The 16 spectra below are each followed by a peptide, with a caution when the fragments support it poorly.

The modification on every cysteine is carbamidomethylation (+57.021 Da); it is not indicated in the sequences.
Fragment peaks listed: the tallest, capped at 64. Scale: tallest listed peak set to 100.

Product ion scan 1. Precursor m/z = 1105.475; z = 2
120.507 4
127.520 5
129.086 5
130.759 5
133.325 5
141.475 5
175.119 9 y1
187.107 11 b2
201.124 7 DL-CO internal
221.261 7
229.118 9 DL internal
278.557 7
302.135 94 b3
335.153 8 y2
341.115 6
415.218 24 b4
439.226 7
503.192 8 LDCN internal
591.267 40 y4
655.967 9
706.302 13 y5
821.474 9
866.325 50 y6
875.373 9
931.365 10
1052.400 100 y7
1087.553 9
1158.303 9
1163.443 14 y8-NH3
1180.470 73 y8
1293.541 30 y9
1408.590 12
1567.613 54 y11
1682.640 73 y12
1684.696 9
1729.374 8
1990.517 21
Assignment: SVDLLDCNLQWCDQQCR
Est. probability: 99%

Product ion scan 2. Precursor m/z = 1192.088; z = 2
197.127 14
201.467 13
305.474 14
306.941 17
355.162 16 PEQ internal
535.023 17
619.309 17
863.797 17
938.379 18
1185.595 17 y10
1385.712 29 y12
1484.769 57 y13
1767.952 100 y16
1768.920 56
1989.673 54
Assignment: TPEQCPSVVSLLAESYNPHVR
Est. probability: 60%
Competing matches: something unlisted - 40%

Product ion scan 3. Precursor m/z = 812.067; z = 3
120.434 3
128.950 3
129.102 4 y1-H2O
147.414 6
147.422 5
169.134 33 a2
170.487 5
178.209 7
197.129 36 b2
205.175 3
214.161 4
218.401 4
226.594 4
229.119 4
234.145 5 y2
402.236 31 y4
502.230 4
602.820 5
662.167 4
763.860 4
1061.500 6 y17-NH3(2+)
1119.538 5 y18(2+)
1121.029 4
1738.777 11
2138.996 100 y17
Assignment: VPVPDERFDYLCEFHKPASK
Est. probability: 60%
Competing matches: something unlisted - 40%

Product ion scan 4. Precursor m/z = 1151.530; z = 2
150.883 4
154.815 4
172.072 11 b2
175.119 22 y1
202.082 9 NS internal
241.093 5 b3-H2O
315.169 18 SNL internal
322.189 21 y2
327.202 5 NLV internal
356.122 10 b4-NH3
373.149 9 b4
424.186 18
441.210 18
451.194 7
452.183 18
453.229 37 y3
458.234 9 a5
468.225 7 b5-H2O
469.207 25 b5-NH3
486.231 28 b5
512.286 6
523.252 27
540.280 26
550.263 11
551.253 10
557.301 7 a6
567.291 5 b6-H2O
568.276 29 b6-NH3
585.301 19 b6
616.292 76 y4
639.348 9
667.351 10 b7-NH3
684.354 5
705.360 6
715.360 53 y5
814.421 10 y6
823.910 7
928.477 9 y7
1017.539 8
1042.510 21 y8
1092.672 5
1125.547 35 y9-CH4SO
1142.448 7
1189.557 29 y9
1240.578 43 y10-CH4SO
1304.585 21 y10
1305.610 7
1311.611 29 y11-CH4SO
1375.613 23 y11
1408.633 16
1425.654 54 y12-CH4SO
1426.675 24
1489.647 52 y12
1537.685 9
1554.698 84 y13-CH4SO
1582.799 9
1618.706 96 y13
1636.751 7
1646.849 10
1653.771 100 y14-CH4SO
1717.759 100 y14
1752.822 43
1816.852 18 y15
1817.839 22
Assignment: GNSNLVVENADM[Oxidation]NNVVYMFR
Est. probability: 99%

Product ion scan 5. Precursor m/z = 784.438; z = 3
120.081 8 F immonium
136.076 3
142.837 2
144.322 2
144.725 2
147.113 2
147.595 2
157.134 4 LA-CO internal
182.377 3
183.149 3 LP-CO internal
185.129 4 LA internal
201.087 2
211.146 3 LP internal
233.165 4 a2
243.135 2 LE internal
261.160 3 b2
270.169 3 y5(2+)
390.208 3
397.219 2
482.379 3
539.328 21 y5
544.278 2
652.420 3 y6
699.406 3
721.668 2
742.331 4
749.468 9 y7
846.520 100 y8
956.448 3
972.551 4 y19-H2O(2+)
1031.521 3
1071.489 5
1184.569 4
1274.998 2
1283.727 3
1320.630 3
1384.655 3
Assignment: FLESLLAQSSNTTLPPIPPLGR
Est. probability: 90%

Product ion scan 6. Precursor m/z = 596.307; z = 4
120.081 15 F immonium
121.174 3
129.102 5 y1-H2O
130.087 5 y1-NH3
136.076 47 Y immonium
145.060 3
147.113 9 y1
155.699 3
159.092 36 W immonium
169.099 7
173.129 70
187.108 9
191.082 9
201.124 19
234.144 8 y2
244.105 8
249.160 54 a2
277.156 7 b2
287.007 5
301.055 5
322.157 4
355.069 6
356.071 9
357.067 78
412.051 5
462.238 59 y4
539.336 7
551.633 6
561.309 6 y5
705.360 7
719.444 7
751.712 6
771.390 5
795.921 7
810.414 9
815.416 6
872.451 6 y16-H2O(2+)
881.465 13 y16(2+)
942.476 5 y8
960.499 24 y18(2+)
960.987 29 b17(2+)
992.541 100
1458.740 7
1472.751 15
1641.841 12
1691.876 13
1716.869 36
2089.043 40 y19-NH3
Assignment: IYWGTATTGRPHVAYFVPMSK
Est. probability: 90%

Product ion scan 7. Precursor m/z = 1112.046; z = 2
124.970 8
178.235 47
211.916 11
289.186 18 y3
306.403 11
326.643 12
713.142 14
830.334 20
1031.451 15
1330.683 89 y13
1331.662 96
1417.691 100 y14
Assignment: VDTETFLSPDTCGGIELVAAK
Est. probability: 60%
Competing matches: something unlisted - 40%

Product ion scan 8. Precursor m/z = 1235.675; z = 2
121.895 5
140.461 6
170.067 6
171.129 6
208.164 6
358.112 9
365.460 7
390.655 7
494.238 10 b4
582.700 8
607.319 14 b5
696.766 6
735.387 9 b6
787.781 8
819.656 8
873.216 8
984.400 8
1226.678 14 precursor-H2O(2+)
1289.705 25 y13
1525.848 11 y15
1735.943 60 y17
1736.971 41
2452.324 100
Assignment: QEHVLQPLHVTASALGLATETVR
Est. probability: 60%
Competing matches: something unlisted - 40%

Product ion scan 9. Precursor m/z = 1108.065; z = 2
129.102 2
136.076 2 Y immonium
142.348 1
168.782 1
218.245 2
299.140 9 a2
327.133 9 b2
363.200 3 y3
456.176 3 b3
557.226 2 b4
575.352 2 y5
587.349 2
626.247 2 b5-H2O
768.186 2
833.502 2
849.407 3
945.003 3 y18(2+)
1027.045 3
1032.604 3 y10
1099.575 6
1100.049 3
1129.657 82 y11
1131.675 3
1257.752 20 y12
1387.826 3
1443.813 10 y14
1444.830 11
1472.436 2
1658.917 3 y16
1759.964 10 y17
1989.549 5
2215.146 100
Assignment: YYETSQGEKPSLTGVVLTSR
Est. probability: 90%

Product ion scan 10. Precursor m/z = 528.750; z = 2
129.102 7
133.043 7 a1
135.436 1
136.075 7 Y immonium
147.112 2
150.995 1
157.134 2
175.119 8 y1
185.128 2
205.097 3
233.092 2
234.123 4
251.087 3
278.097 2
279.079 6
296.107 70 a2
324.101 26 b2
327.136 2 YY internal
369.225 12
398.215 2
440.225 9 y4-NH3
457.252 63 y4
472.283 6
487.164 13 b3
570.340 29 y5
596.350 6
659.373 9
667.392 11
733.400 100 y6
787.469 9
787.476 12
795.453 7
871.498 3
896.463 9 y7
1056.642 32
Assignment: CYYLPNAR
Est. probability: 99%

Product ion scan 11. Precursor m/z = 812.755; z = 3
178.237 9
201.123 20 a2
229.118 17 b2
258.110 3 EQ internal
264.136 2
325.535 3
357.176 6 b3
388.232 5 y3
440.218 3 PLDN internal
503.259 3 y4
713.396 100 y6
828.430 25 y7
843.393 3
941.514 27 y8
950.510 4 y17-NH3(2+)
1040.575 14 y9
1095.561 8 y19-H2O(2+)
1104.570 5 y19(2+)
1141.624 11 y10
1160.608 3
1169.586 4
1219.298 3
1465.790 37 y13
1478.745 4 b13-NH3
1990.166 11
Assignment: VEQYLSNHPNITVIDPLDNVR
Est. probability: 99%

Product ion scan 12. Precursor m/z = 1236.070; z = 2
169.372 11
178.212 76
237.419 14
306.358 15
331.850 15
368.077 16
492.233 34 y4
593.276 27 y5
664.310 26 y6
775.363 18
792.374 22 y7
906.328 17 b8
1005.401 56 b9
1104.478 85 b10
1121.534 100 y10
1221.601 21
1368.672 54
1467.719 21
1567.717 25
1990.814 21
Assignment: KESDESDDVVFVSEIQATSEEK
Est. probability: 90%

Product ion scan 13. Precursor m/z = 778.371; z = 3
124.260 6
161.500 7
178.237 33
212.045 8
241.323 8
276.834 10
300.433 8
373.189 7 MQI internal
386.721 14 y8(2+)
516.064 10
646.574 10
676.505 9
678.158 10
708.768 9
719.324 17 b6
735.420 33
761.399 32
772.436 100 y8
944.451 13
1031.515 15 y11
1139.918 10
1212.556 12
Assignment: M[Oxidation]QAMQIGQAQAGASGDPGSSVIGR
Est. probability: 35%
Competing matches: MQAM[Oxidation]QIGQAQAGASGDPGSSVIGR - 25%; something unlisted - 40%
These differ only in where the modification sits.

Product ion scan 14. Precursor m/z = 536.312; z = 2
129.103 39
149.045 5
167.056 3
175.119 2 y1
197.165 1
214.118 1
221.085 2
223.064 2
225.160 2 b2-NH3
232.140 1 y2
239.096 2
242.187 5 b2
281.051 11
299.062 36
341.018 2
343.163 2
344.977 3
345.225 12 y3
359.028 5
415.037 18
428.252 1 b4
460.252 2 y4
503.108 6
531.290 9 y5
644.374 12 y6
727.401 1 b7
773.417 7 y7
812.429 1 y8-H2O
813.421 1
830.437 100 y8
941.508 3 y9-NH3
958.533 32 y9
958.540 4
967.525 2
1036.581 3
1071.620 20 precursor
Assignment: LKGELADLGR
Est. probability: 99%

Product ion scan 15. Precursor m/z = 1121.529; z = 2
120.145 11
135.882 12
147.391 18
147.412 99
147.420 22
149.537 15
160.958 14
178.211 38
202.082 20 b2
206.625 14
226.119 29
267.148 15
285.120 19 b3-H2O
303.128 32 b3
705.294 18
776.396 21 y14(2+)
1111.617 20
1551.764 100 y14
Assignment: SNTYPQPEGVLGDCMLLYGK
Est. probability: 60%
Competing matches: something unlisted - 40%

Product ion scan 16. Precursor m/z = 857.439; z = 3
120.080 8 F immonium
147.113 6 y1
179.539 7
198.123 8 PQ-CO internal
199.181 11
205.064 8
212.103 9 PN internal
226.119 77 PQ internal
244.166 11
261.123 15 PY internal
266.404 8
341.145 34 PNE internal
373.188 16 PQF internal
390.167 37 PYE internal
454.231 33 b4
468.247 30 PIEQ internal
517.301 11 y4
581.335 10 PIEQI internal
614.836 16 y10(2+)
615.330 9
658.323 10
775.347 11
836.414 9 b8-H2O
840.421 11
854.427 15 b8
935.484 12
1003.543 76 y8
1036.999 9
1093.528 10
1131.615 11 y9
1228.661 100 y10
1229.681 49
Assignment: ELPNELSAPYEVPQFPIEQIEK
Est. probability: 90%

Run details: The study's record names Spodoptera frugiperda and Trichoplusia ni. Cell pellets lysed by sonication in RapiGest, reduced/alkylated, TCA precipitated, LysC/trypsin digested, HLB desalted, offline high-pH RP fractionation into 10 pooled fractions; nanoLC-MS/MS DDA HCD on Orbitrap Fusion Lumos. The peptides result from digestion with trypsin. Charge deconvolution was applied to those fragments whose charge was readable.